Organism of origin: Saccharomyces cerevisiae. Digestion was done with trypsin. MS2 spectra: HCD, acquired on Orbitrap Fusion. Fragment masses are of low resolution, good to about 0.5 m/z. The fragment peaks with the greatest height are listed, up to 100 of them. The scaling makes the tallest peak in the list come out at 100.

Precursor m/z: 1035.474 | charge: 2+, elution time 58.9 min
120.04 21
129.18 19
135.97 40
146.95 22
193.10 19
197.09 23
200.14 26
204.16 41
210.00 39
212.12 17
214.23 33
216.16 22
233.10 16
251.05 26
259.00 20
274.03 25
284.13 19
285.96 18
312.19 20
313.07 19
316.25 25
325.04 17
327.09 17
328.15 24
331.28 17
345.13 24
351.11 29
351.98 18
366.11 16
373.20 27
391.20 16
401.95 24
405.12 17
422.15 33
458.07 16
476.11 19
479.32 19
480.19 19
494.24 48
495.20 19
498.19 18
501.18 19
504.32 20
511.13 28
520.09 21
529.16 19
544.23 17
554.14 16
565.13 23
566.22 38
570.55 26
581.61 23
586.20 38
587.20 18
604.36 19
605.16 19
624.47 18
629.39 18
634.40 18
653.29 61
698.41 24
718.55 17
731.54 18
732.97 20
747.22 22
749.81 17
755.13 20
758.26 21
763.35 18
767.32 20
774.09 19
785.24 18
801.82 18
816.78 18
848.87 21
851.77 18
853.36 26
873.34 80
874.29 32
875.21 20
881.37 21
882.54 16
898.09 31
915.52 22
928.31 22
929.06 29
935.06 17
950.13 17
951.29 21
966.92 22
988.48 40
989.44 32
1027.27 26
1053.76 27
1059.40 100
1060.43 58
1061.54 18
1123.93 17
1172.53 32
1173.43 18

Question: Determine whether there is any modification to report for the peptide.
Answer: No modifications to list.

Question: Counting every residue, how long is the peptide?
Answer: Peptide length = 20 residues.

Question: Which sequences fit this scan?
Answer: GYSDAQYLLADGYSSGAFGK
ID confidence: 0.99

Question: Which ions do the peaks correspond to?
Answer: y11 1059.40; y9 873.34; y7 653.29; y11 iso1 1060.43; b5 494.24; y2 204.16; Imm-Y 135.97; y10 988.48; y6 566.22; y4 422.15; y9 iso1 874.29; y12 1172.53; y3 351.11; y1 146.95; Imm-F 120.04; b8-NH3 881.37; b7-H2O 767.32; b5 iso1 495.20; a2 193.10; b5-H2O 476.11; b6-NH3 605.16; y5 479.32; y12 iso1 1173.43; b7 785.24; b4-H2O or y4-NH3 405.12

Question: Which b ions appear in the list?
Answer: b5 and b7.